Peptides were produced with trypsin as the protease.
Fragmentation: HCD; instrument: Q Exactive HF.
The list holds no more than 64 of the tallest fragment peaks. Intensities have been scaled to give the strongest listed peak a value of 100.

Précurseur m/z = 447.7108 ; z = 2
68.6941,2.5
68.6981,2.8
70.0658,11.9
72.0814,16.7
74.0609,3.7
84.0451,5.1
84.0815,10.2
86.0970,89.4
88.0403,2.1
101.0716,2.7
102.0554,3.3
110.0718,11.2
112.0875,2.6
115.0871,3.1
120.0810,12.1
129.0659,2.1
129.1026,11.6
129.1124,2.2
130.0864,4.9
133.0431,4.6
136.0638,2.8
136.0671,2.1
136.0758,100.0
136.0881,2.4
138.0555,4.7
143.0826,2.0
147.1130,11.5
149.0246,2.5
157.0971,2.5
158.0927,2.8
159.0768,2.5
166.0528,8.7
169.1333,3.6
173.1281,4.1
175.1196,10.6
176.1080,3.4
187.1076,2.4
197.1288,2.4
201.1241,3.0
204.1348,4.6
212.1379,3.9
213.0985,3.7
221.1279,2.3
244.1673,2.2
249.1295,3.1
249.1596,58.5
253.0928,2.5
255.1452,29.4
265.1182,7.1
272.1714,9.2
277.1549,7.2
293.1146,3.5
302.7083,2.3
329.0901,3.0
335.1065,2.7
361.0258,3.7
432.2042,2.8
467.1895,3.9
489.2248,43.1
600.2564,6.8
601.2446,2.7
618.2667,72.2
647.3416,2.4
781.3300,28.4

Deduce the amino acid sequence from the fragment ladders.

Taking the precursor at m/z 447.7108 with its charge of 2+, we get a neutral mass of 893.407 Da.

y fragments, read from the C-terminus, starting with one water and one proton (19.018):
y1 175.1196: +156.1018 = R
y2 272.1714: +97.0518 = P
y3 432.2042: +160.0328 = C(+57.02)
y4 489.2248: +57.0206 = G
y5 618.2667: +129.0419 = E
y6 781.3300: +163.0633 = Y
From: last y ion; to: whole peptide (MH+); difference: 113.08 = L/I

Sequence matched: LYEGC[+57.0215]PR (theoretical mass 893.407 Da). The mass differences alone cannot distinguish L from I.

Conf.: 0.99
Fragment ions:
  70.0658 immonium P
  84.0451 immonium E-H2O
  86.0970 immonium L/I
  102.0554 immonium E
  112.0875 immonium R-NH3
  129.1124 immonium R
  133.0431 immonium C(cam)
  136.0758 immonium Y
  158.0927 y(1)-NH3
  175.1196 y(1)
  249.1596 a(2)
  255.1452 y(2)-NH3
  265.1182 internal-YE-CO
  272.1714 y(2)
  277.1549 b(2)
  293.1146 internal-YE
  432.2042 y(3)
  489.2248 y(4)
  600.2564 y(5)-H2O
  601.2446 y(5)-NH3
  618.2667 y(5)
  781.3300 y(6)